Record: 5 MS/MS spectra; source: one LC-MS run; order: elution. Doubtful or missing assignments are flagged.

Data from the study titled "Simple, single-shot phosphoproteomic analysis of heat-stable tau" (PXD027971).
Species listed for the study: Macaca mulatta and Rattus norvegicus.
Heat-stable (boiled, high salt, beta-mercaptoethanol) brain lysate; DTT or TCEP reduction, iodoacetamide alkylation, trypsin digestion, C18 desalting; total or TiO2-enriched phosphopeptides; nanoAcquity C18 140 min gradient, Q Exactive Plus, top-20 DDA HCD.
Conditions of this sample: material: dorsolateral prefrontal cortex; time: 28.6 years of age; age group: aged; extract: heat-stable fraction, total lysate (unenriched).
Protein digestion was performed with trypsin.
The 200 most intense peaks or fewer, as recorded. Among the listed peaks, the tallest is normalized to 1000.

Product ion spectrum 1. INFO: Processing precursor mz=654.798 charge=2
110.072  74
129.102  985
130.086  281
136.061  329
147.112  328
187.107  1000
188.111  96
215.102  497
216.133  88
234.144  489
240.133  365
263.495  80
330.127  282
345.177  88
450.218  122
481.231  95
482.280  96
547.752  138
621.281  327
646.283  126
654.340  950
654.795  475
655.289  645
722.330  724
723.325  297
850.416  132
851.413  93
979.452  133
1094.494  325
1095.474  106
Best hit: DVDEKTGNSESK
Certainty: 99%
Calculated monoisotopic mass: 1307.5841 Da; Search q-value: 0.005
Assigned peaks:
- 129.102: y1-H2O+
- 130.086: y1-NH3+
- 147.112: y1+
- 187.107: a2+
- 188.111: a2+ isotope
- 215.102: b2+
- 216.133: y2-H2O+
- 234.144: y2+
- 330.127: b3+
- 345.177: y3-H2O+
- 450.218: y4+
- 481.231: y9-H2O++
- 547.752: y10++
- 621.281: y6+
- 646.283: p-NH3++
- 654.795: p++
- 722.330: y7+
- 1094.494: y10+

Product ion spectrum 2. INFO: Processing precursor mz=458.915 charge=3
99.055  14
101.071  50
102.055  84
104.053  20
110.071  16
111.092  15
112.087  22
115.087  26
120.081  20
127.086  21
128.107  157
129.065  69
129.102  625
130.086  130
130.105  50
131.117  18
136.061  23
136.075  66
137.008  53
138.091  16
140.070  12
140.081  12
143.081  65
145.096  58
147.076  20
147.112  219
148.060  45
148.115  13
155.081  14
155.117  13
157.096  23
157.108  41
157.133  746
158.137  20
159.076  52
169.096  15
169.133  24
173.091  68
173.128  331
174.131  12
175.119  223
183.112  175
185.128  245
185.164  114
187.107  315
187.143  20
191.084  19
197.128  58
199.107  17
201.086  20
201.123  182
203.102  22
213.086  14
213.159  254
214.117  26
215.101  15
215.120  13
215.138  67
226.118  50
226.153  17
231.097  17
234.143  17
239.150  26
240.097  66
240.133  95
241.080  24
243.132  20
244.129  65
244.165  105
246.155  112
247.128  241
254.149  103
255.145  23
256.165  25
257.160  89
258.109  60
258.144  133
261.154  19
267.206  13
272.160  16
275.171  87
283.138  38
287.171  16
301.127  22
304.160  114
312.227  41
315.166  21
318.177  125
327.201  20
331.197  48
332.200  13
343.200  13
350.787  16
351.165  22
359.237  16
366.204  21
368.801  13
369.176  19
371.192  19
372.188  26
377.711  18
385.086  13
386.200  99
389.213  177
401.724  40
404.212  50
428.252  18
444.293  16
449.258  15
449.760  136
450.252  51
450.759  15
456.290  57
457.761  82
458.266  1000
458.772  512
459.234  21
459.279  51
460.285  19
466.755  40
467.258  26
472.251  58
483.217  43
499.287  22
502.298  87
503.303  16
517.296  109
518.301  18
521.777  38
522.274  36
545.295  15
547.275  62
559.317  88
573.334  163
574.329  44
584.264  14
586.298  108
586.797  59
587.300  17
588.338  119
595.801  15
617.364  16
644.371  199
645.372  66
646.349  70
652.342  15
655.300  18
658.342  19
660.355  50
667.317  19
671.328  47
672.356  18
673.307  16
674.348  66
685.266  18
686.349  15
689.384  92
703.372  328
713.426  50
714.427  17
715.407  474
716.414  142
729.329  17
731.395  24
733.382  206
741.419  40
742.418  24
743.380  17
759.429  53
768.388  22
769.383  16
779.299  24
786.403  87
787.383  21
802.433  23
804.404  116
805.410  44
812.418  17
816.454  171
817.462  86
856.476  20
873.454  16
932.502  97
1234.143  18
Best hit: ALEQKDTALEQK isolated at M+1
Certainty: 99%
Calculated monoisotopic mass: 1372.7198 Da; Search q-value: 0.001
Assigned peaks:
- 101.071: imm(Q)
- 102.055: imm(E)
- 129.102: y1-H2O+
- 130.086: y1-NH3+
- 130.105: y1-H2O+ isotope
- 138.091: y2++
- 147.112: y1+
- 148.115: y1+ isotope
- 157.133: a2+
- 158.137: a2+ isotope
- 185.128: b2+
- 257.160: y2-H2O+
- 258.144: y2-NH3+
- 275.171: y2+
- 371.192: internal LEQ
- 372.188: internal QKD
- 386.200: y3-H2O+
- 404.212: y3+
- 466.755: y8++
- 467.258: y8++ isotope
- 499.287: y4-H2O+
- 517.296: y4+
- 518.301: y4+ isotope
- 521.777: y9-H2O++
- 522.274: y9-H2O++ isotope
- 586.298: y10-H2O++
- 586.797: y10-H2O++ isotope
- 587.300: y10-H2O++ 2nd isotope
- 588.338: y5+
- 672.356: y6-NH3+
- 689.384: y6+
- 768.388: b7-H2O+
- 786.403: b7+
- 787.383: y7-NH3+
- 804.404: y7+
- 805.410: y7+ isotope
- 932.502: y8+

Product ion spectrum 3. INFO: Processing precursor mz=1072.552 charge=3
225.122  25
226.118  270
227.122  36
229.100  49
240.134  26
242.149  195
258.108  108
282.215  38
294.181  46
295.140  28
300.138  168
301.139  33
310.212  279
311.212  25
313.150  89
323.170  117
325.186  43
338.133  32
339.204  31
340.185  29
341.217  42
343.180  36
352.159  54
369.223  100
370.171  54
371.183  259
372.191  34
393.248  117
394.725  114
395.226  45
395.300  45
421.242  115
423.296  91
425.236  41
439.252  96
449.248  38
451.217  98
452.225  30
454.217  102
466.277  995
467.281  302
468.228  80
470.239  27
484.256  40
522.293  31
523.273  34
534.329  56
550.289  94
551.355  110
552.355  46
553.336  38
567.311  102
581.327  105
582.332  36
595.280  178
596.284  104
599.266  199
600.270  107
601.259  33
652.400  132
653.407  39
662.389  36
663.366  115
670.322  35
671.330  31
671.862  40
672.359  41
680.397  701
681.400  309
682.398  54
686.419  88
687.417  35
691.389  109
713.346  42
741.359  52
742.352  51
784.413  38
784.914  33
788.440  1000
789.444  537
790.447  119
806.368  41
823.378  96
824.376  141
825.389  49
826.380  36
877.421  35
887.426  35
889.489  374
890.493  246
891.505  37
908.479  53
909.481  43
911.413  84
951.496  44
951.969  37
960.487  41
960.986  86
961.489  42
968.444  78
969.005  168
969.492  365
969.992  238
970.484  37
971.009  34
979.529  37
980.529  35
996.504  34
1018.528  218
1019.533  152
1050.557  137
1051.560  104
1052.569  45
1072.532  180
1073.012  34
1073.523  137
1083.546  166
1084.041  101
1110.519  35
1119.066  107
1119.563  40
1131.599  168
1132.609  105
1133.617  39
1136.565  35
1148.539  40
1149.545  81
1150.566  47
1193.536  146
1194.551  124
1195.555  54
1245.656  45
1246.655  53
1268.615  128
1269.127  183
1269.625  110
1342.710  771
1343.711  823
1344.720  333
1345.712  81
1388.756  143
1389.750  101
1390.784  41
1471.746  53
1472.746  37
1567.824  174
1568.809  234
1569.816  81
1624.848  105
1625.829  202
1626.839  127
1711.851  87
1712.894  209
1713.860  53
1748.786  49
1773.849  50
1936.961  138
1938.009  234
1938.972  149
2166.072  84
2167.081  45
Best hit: LQEPLVPMAAPMPQ[+0.9840]SGPQPNLETPPQPPPR
Certainty: 50%
Alternative assignments: LQEPLVPMAAPMPQSGPQ[+0.9840]PNLETPPQPPPR, probability 35%; LQEPLVPMAAPMPQSGPQPN[+0.9840]LETPPQPPPR, probability 5%
Assigned peaks, assuming the first:
- 225.122: b2-NH3+
- 226.118: internal PQ
- 227.122: internal PQ isotope
- 229.100: internal PM
- 240.134: internal AAP
- 242.149: b2+
- 258.108: internal QE
- 300.138: internal PMA
- 301.139: internal PMA isotope
- 310.212: internal PLV
- 311.212: internal PLV isotope
- 323.170: internal PQP
- 325.186: internal PNL
- 340.185: internal EPL
- 369.223: y3+
- 370.171: internal SGPQ
- 394.725: y7++
- 395.226: y7++ isotope
- 439.252: internal EPLV
- 449.248: y4-NH3+
- 451.217: b4-NH3+
- 466.277: y4+
- 467.281: y4+ isotope
- 468.228: internal PMAAP
- 553.336: a5+
- 581.327: b5+
- 582.332: b5+ isotope
- 599.266: internal PMAAPM
- 600.270: internal PMAAPM isotope
- 652.400: a6+
- 653.407: a6+ isotope
- 662.389: b6-H2O+
- 663.366: b6-NH3+
- 671.862: y12++
- 672.359: y12++ isotope
- 680.397: b6+
- 681.400: b6+ isotope
- 682.398: b6+ 2nd isotope
- 691.389: y6+
- 784.413: y14++
- 784.914: y14++ isotope
- 788.440: y7+
- 789.444: y7+ isotope
- 790.447: y7+ 2nd isotope
- 889.489: y8+
- 890.493: y8+ isotope
- 908.479: b8+
- 909.481: b8+ isotope
- 960.487: y18-H2O++
- 960.986: y18-NH3++
- 961.489: y18-NH3++ isotope
- 969.492: y18++
- 969.992: y18++ isotope
- 979.529: b9+
- 980.529: b9+ isotope
- 1018.528: y9+
- 1019.533: y9+ isotope
- 1050.557: b10+
- 1051.560: b10+ isotope
- 1052.569: b10+ 2nd isotope
- 1083.546: y20++
- 1084.041: y20++ isotope
- 1119.066: y21++
- 1119.563: y21++ isotope
- 1131.599: y10+
- 1132.609: y10+ isotope
- 1133.617: y10+ 2nd isotope
- 1245.656: y11+
- 1246.655: y11+ isotope
- 1268.615: y24++
- 1269.127: y24++ isotope
- 1269.625: y24++ 2nd isotope
- 1342.710: y12+
- 1343.711: y12+ isotope
- 1344.720: y12+ 2nd isotope
- 1567.824: y14+
- 1624.848: y15+
- 1711.851: y16+
- 2166.072: y20+
- 2167.081: y20+ isotope

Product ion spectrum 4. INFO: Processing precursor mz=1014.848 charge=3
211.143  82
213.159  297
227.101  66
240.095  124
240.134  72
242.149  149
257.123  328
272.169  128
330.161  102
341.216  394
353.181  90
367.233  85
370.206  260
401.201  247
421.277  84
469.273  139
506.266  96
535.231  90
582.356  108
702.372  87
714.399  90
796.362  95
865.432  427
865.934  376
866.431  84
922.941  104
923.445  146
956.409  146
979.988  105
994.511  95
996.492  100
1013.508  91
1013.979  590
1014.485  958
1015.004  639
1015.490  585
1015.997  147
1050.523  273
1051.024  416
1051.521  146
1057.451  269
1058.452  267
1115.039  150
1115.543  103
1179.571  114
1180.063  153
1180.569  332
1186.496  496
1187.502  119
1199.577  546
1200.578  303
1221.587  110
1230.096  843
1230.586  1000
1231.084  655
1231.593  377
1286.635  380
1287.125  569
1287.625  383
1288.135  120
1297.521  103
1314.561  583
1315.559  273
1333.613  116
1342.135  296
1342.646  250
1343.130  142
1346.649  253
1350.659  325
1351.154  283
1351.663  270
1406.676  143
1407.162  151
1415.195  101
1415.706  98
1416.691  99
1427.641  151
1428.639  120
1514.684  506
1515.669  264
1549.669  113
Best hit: VLQQLTEEAALDEASGFNIPAEQASRPR isolated at M+2
Certainty: 90%
Calculated monoisotopic mass: 3039.5261 Da; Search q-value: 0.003
Assigned peaks:
- 213.159: b2+
- 272.169: y2+
- 341.216: b3+
- 370.206: internal LQQ
- 469.273: b4+
- 506.266: y9++
- 582.356: b5+
- 714.399: y6+
- 865.432: y16++
- 865.934: y16++ isotope
- 866.431: y16++ 2nd isotope
- 922.941: y17++
- 923.445: y17++ isotope
- 994.511: b9-H2O+
- 1050.523: y20++
- 1051.024: y20++ isotope
- 1051.521: y20++ 2nd isotope
- 1115.039: y21++
- 1115.543: y21++ isotope
- 1179.571: y22++
- 1180.063: y22++ isotope
- 1180.569: y22++ 2nd isotope
- 1221.587: y23-NH3++
- 1230.096: y23++
- 1286.635: y24++
- 1342.135: y25-NH3++
- 1342.646: y25-NH3++ isotope
- 1350.659: y25++
- 1351.154: y25++ isotope
- 1351.663: y25++ 2nd isotope

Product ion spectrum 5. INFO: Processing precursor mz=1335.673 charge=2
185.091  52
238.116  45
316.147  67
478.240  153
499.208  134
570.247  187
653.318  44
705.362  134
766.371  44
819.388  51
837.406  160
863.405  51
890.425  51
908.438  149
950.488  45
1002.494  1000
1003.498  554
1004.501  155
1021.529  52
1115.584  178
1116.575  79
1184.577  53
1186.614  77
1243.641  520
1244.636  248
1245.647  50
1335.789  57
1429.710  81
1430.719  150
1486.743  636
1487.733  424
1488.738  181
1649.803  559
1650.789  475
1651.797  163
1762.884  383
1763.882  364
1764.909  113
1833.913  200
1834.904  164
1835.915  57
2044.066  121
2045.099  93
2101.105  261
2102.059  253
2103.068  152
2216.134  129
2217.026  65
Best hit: APSAGADGPLALYGWGALPAENISLCR
Certainty: 99%
Calculated monoisotopic mass: 2669.3272 Da; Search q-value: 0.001
Assigned peaks:
- 185.091: internal PS
- 238.116: b3-H2O+
- 478.240: y4+
- 499.208: internal PSAGAD
- 570.247: b7+
- 705.362: y6+
- 819.388: b10-H2O+
- 837.406: b10+
- 890.425: b11-H2O+
- 908.438: b11+
- 1002.494: y9+
- 1003.498: y9+ isotope
- 1004.501: y9+ 2nd isotope
- 1021.529: b12+
- 1115.584: y10+
- 1184.577: b13+
- 1186.614: y11+
- 1243.641: y12+
- 1244.636: y12+ isotope
- 1245.647: y12+ 2nd isotope
- 1429.710: y13+
- 1486.743: y14+
- 1649.803: y15+
- 1762.884: y16+
- 1763.882: y16+ isotope
- 1833.913: y17+
- 1834.904: y17+ isotope
- 1835.915: y17+ 2nd isotope
- 2044.066: y19+
- 2101.105: y20+
- 2216.134: y21+